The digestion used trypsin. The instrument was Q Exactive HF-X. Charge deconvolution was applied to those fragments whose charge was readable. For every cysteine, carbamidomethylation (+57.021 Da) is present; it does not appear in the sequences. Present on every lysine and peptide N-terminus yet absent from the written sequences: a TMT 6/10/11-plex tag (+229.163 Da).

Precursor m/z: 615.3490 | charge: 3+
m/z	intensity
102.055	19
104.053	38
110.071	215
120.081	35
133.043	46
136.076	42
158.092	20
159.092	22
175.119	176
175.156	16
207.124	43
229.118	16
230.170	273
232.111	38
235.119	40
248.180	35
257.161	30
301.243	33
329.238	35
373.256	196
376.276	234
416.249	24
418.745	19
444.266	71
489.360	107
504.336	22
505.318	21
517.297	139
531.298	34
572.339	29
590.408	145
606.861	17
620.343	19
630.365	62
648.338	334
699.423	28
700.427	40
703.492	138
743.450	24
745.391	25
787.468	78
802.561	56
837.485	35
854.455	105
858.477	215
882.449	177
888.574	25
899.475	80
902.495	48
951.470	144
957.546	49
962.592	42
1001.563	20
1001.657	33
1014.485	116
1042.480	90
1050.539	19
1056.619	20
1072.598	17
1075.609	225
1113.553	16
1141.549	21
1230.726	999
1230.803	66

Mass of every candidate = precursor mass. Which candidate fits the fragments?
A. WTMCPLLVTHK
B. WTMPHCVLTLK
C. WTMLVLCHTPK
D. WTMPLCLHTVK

Answer: B

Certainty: very strong, 99%
Interpreted peaks: immonium M (104.05), immonium H (110.07), immonium C(cam) (133.04), immonium W (159.09), whole tag (230.17), y1 (376.28), b1 (416.25), y2 (489.36), b2 (517.30), y3 (590.41), a3 (620.34), b3 (648.34), y4 (703.49), b4 (745.39), y5 (802.56), a5 (854.46), b5 (882.45), y6 (962.59), a6 (1014.49), b6 (1042.48), a7 (1113.55), b7 (1141.55)